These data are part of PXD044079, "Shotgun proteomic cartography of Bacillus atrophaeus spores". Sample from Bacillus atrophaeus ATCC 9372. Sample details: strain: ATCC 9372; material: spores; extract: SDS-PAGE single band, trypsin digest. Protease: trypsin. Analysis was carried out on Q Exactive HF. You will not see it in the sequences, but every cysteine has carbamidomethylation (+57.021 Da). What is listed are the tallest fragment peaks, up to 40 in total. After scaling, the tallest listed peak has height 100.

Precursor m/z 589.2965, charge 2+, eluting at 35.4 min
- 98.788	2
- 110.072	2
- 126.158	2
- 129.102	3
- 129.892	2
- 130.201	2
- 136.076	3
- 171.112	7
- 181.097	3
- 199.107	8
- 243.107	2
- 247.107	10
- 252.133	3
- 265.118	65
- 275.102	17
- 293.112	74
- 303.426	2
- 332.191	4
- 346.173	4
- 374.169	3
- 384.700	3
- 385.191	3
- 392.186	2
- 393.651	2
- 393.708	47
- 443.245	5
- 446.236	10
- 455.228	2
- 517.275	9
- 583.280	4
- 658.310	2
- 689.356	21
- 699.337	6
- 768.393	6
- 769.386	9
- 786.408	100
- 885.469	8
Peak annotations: 332.191 = y3 +QGK; 446.236 = y4 +N; 517.275 = y5 +A; 689.356 = y7 +TA; 786.408 = y8 +P; 393.708 = y8^2+; 885.469 = y9 +V; 443.245 = y9^2+; 293.112 = b2 +EY; 392.186 = b3 +V; 129.102 = y1-H2O; 768.393 = y8-H2O; 769.386 = y8-NH3; 384.700 = y8-H2O^2+; 385.191 = y8-NH3^2+; 275.102 = b2-H2O; 374.169 = b3-H2O; 265.118 = a2; 171.112 = int. PT-CO; 181.097 = int. PT-H2O; 199.107 = int. PT; 243.107 = int. NQ; 455.228 = int. PTAAN; 583.280 = int. PTAANQ; 136.076 = imm Y
First choice: EYVPTAANQGK (99%)
Formula: C51H80N14O18; Theoretical neutral mass: 1176.5775 Da; Precursor error: +0.8 ppm; Explained intensity: 92%; Bonds covered: 6 of 10; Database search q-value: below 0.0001; From protein: Oxidoreductase (BATR1942_16265, A0ABM5M227); Residues: 124-134; Neutral mass: 1176.578 Da; Residues the ladder does not order: E1-Y2, T5-A6, Q9-K11